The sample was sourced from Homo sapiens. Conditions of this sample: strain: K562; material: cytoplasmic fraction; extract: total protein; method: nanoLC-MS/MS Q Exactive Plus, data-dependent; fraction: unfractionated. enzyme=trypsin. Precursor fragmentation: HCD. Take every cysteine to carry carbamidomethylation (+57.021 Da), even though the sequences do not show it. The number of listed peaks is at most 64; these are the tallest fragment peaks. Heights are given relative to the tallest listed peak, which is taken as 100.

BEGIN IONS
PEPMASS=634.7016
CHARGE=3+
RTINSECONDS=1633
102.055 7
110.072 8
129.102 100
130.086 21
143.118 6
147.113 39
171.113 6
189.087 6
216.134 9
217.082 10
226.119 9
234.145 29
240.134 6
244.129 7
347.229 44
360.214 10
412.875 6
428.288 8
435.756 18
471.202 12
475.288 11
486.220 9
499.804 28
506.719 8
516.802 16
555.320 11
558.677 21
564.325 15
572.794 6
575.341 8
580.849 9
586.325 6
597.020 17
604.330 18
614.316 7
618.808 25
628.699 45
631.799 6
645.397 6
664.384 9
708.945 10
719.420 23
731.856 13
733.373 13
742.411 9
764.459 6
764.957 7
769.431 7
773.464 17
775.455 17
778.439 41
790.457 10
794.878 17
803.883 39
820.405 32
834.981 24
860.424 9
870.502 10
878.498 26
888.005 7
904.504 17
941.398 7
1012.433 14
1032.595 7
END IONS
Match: (ac)-ADKEKKKKESILDLSK
Conf.: 0.99
Modifications: acetylation on the N-terminus
Monoisotopic mass: 1901.0833 Da
Matched intensity: 67%
Cleavages seen: 13 of 15
Source protein: U6 snRNA-associated Sm-like protein LSm7 (LSM7, Q9UK45)
Taxon: Homo sapiens
Order not fixed by the main ion series: S10-I11, L12-D13
Peak assignments:
| m/z | ion |
|---|---|
| 147.11 | y1 |
| 234.15 | y2 |
| 347.23 | y3 |
| 575.34 | y5 |
| 775.46 | y7 |
| 904.50 | y8 |
| 1032.60 | y9 |
| 516.80 | y9^2 |
| 580.85 | y10^2 |
| 708.95 | y12^2 |
| 773.46 | y13^2 |
| 558.68 | y14^3 |
| 597.02 | y15^3 |
| 486.22 | b4 |
| 614.32 | b5 |
| 742.41 | b6 |
| 870.50 | b7 |
| 435.76 | b7^2 |
| 499.80 | b8^2 |
| 564.33 | b9^2 |
| 664.38 | b11^2 |
| 778.44 | b13^2 |
| 834.98 | b14^2 |
| 878.50 | b15^2 |
| 129.10 | y1-18 |
| 130.09 | y1-17 |
| 216.13 | y2-18 |
| 764.46 | y13-18^2 |
| 764.96 | y13-17^2 |
| 555.32 | b9-18^2 |
| 769.43 | b13-18^2 |
| 628.70 | precursor-18^3 |
| 189.09 | int. ES-28 |
| 217.08 | int. ES |
| 244.13 | int. DK |
| 102.06 | Imm-E |